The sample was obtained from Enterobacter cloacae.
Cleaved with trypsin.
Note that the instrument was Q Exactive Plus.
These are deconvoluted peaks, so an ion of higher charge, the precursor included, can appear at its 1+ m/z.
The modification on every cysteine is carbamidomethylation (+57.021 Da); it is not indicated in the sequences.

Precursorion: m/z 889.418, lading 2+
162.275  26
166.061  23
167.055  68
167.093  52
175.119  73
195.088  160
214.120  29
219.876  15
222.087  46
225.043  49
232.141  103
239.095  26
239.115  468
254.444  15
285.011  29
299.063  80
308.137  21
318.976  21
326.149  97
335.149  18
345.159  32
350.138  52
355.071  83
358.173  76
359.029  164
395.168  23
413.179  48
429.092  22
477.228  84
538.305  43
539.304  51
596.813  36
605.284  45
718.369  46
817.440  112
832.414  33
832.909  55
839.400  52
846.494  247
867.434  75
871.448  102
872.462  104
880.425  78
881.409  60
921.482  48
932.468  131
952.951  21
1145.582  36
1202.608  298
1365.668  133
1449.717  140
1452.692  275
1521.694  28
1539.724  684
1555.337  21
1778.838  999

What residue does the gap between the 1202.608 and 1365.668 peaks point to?
gap=163.060; residue=tyrosine (Y); residue mass=163.063

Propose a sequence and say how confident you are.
{"THSSYGNVDVLQAACR": 0.99}

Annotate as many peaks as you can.
175.12  y1
335.15  y2
477.23  y4
605.28  y5
718.37  y6
817.44  y7
932.47  y8
1145.58  y10
1202.61  y11
1365.67  y12
1452.69  y13
1539.72  y14
239.12  b2
326.15  b3
413.18  b4
308.14  b3-H2O
395.17  b4-H2O
880.43  p-H2O^2+
214.12  internal-NV

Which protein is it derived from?
Dimethyl sulfoxide reductase subunit A (HWQ14_17330, A0A7H8UII7), residues 702 to 717 (shared; other genes: 1).